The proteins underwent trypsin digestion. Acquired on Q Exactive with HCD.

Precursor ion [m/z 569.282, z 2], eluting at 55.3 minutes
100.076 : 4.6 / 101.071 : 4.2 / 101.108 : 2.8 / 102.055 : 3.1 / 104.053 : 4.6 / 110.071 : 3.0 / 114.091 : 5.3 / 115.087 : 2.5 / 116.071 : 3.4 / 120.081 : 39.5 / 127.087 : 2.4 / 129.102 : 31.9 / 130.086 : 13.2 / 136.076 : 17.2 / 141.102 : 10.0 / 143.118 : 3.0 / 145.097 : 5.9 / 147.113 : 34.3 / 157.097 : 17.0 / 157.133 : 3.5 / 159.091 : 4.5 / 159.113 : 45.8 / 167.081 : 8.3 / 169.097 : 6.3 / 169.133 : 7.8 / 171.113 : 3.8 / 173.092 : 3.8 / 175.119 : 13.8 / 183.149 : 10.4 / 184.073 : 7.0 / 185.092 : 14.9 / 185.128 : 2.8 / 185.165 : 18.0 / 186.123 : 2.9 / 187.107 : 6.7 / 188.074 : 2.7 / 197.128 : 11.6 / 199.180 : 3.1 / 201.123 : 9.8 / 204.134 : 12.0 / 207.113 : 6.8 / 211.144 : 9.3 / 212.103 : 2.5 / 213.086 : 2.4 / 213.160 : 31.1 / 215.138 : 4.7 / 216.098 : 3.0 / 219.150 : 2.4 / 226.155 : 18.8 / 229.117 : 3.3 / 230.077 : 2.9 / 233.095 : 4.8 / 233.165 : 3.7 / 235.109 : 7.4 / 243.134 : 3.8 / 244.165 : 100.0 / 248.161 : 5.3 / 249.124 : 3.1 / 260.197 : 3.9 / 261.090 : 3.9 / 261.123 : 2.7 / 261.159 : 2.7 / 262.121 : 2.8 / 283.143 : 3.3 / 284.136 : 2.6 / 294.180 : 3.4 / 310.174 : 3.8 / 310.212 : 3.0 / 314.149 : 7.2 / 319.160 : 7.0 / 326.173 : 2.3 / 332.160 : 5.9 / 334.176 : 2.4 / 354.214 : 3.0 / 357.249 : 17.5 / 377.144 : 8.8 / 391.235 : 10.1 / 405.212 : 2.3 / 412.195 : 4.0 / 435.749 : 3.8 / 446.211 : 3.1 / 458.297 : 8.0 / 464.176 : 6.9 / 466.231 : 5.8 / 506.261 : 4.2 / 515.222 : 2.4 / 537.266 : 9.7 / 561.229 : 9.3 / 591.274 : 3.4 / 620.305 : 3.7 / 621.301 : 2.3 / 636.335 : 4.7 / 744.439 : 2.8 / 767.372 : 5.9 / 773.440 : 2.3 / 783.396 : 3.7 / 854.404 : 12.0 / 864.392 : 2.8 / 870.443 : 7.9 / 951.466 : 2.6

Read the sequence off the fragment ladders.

For precursor m/z 569.282 and charge 2+: neutral mass 1136.549 Da.

y ladder, read from the C-terminal end, beginning with water plus a proton (19.018):
y1 147.113: +128.095 = K
y2 244.165: +97.052 = P
y3 391.235: +147.070 = F
y4 506.261: +115.026 = D
y5 620.305: +114.044 = N
y6 767.372: +147.067 = F
y7 854.404: +87.032 = S
y8 951.466: +97.062 = P
Spacing between the final y ion and MH+: 186.09 = possibly W, or S + V (order not shown)

Partial sequence: <gap 186.09>PSFNDFPK.

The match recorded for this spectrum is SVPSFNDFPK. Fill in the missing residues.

Gap 186.09 -> SV (186.100)
Whole peptide: calculated 1136.550 Da, measured 1136.549.

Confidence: confident, 99%
Matched peaks:
Imm-K 101.108
Imm-F 120.081
y1-H2O 129.102
y1-NH3 130.086
y1 147.113
a2 159.113
b2-H2O 169.097
b2 187.107
y2-H2O 226.155
y2 244.165
int PSF-H2O 314.149
int PSF 332.160
int FND 377.144
y3 391.235
int SFND 464.176
y4 506.261
int PSFND 561.229
y5 620.305
y6 767.372
y7 854.404
y8 951.466